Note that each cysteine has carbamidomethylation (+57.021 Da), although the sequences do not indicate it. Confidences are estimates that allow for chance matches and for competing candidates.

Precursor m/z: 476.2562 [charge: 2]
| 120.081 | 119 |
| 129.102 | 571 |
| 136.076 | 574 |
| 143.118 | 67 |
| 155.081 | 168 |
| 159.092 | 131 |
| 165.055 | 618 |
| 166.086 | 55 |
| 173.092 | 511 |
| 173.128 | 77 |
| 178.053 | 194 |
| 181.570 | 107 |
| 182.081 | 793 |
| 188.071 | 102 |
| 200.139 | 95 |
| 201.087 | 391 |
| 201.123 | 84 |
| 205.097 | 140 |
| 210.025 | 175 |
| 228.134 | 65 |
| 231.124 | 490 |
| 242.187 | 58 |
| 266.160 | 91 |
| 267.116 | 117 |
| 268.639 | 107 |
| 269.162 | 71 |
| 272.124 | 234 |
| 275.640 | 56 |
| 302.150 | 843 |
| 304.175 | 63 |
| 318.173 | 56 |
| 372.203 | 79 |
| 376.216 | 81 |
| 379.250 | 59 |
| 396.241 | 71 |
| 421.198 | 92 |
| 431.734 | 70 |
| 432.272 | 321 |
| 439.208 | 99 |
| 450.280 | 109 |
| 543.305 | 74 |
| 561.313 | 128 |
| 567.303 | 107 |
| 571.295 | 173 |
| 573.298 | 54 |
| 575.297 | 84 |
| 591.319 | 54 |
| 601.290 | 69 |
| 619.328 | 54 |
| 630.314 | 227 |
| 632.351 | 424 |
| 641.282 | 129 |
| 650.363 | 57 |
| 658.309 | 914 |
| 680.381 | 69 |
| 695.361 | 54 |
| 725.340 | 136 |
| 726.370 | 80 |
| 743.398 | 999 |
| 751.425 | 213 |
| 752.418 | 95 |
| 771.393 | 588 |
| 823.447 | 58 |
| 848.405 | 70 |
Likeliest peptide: AEALKHPW
Probability correct: 0.99
PTMs: none | Molecular formula: C45H66N12O11 | Calculated monoisotopic mass: 950.4974 Da | Intensity explained: 28% | Bonds covered: 6 of 7 | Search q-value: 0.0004 | From protein: Calcium/calmodulin-dependent protein kinase type II subunit alpha (CAMK2A, Q9UQM7) | Protein positions: 263-270 | Taxon: Homo sapiens | Termini: one end was not made by the enzyme | Order not shown by the fragments: A1-E2
Annotated peaks:
159.092,immonium W
173.092,a(2)
201.087,b(2)
205.097,y(1)
272.124,b(3)
275.640,y(4)-NH3++
302.150,y(2)
376.216,y(6)++
421.198,y(3)-H2O
431.734,y(7)-H2O++
439.208,y(3)
450.280,int(ALKH)
567.303,y(4)
632.351,b(6)-H2O
650.363,b(6)
680.381,y(5)
751.425,y(6)

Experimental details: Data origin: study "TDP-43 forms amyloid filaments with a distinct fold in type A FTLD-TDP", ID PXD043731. The sample under study is from Homo sapiens. enzyme=chymotrypsin. MS instrument: Orbitrap Eclipse | fragmentation: HCD.